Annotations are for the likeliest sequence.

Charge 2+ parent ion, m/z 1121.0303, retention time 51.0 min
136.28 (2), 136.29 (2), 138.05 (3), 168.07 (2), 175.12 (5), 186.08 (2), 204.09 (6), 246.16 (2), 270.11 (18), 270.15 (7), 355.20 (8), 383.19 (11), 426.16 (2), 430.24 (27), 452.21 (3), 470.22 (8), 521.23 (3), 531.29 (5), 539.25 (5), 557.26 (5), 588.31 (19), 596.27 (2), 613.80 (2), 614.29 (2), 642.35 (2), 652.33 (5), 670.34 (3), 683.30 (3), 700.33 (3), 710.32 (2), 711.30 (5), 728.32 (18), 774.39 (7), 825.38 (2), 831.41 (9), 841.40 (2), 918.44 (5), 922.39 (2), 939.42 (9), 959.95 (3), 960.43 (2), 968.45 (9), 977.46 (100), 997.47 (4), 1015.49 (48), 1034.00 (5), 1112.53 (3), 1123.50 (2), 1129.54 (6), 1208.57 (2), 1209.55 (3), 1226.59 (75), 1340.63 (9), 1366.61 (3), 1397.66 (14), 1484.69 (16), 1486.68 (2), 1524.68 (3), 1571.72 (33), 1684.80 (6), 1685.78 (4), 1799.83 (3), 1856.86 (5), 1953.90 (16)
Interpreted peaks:
175.12 → y1
246.16 → y2
270.11 → int. PGD
270.15 → b3-H2O
355.20 → int. SIPG
383.19 → int. IPGD
430.24 → y4
470.22 → int. PGDIS
531.29 → y5
539.25 → b6-H2O
557.26 → b6
588.31 → y6
613.80 → y12²⁺
642.35 → a7
652.33 → b7-H2O
670.34 → b7
774.39 → y7
831.41 → y8
918.44 → y9
968.45 → y20-H2O²⁺
977.46 → y20²⁺
997.47 → b11-H2O
1015.49 → y10
1034.00 → y21²⁺
1112.53 → b12
1129.54 → y11
1226.59 → y12
1340.63 → y13
1397.66 → y14
1484.69 → y15
1571.72 → y16
1684.80 → y17
1799.83 → y18
1856.86 → y19
1953.90 → y20
Peptide call: SSIPGDISSGNPNPSGWGTPSAR, very strong
Mods: none
Theoretical neutral mass: 2240.0458 Da
Mass error: +0.1 ppm
Intensity explained: 84%
Protein: endo-1,3(4)-beta-glucanase (AO090003000825, Q2UKF8)
Protein positions: 346-368
Organism: Aspergillus oryzae
Observed mass: 2240.046 Da
Residues whose order the peaks leave open: P20-S21

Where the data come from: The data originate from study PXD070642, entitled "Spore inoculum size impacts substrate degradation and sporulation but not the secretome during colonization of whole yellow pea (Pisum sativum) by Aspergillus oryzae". The study's record names Lathyrus oleraceus and Aspergillus oryzae RIB40. The sample: material: aqueous extract of colonized pea; time: 7 days; medium: whole yellow pea (solid-state fermentation). Proteolysis was carried out with trypsin. Measurements were performed with Orbitrap Exploris 480 as the instrument.